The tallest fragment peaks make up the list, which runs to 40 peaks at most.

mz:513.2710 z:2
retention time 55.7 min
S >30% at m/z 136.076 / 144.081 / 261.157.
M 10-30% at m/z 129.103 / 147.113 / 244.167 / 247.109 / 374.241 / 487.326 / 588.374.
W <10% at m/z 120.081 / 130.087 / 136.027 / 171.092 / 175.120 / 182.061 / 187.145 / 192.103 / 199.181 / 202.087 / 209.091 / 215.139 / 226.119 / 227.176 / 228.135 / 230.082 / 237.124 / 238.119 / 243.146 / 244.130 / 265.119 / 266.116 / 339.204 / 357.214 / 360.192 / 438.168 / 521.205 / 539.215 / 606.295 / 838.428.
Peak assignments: [(147.11, "y1+ +K"), (261.16, "y2+ +N"), (374.24, "y3+ +L"), (487.33, "y4+ +L"), (244.17, "y4++"), (588.37, "y5+ +T"), (438.17, "b3+ +(pyro)-QYY"), (539.22, "b4+ +T"), (129.10, "y1-H2O+"), (130.09, "y1-NH3+"), (243.15, "y2-H2O+"), (244.13, "y2-NH3+"), (357.21, "y3-NH3+"), (521.21, "b4-H2O+"), (247.11, "a2+"), (187.15, "int. TL-CO"), (199.18, "int. LL-CO"), (215.14, "int. TL"), (227.18, "int. LL"), (228.14, "int. LN"), (237.12, "int. YT-CO"), (265.12, "int. YT"), (136.08, "imm Y")]
Top candidate: (pyro)-QYYTLLNK
Match confidence: 0.99
Modifications: cyclisation to pyroglutamate on the N-terminus; Formula: C49H72N10O14; Calculated mass: 1024.5229 Da; Error: +4.4 ppm; Share of listed intensity explained: 76%; From protein: Ras GTPase-activating protein-binding protein 2 (G3BP2, Q9UN86); Location: 18-25; Protein's organism: Homo sapiens; Precursor neutral mass: 1024.527 Da; Residues the ladder does not order: Q1-Y3

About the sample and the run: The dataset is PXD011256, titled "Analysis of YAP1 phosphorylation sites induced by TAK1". Sample organism: Homo sapiens. The peptides come from proteins digested with trypsin. Fragmentation by HCD; spectra measured on LTQ Orbitrap Elite.